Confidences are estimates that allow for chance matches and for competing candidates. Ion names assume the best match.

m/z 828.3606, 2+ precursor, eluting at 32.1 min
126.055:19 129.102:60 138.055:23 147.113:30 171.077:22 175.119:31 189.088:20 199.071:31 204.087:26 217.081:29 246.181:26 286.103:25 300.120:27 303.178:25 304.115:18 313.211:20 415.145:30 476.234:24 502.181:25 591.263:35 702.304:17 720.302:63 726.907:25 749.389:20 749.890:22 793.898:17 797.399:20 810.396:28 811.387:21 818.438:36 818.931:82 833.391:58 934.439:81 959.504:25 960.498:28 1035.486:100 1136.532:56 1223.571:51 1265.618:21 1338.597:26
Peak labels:
129.102 → y1-H2O
147.113 → y1
189.088 → a2
199.071 → b2-H2O
217.081 → b2
246.181 → y2
286.103 → int STD-H2O
300.120 → b3-H2O
304.115 → int STD
415.145 → b4-H2O
476.234 → y4
502.181 → b5-H2O
591.263 → y5
702.304 → y6-H2O
720.302 → y6
833.391 → y7
934.439 → y8
1035.486 → y9
1136.532 → y10
1223.571 → y11
1338.597 → y12
Candidates:
1) ESTDSTTTLEDDDVK 0.99
PTMs: none
Formula: C65H106N16O34
Theoretical neutral mass: 1654.7057 Da
Share of listed intensity explained: 62%
Bond coverage: 12 of 14
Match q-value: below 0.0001
Precursor neutral mass: 1654.707 Da
Stretches of unproven order: E1-S2

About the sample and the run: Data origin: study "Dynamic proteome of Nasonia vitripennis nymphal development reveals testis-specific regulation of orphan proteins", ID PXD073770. Species sampled: Nasonia vitripennis. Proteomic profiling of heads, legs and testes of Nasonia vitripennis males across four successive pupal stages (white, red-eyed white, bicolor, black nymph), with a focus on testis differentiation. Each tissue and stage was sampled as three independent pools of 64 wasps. Proteolysis: trypsin. The mass spectrometer was Q Exactive HF.